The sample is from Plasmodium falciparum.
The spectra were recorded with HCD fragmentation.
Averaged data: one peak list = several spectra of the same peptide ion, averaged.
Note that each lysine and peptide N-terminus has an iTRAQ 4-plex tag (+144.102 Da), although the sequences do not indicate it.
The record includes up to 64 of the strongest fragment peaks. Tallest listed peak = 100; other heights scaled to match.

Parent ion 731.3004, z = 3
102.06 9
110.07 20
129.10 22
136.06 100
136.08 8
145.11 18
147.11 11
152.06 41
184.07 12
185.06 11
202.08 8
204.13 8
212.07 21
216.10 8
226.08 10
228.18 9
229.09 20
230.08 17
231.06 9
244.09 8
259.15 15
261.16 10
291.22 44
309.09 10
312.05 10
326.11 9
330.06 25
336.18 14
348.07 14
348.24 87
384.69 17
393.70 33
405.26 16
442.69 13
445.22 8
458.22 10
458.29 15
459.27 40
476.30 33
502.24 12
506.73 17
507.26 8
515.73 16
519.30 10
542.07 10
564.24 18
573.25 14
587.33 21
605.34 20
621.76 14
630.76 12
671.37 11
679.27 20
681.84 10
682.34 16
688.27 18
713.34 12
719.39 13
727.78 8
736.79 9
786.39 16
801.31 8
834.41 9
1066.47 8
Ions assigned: y1 +K = 291.22, y2 +G = 348.24, y3 +Q = 476.30, y4 +E = 605.34, y5 +N = 719.39, y6 +D = 834.41, b6++ = 442.69, y3-H2O = 458.29, y3-NH3 = 459.27, y4-H2O = 587.33, b5-H3PO4 = 671.37, b5-H3PO4++ = 336.18, b6-H3PO4 = 786.39, b6-H3PO4++ = 393.70, b7-H3PO4++ = 458.22, b8-H3PO4++ = 515.73, b9-H3PO4++ = 573.25, b10-H3PO4++ = 630.76, b11-H3PO4++ = 688.27, imm. E = 102.06, tag ion = 145.11
Possible peptides:
1) RVSS[+79.9663]DDEDDDDNEQGK	0.65
2) RVS[+79.9663]SDDEDDDDNEQGK	0.35
The doubt is over which residue is modified.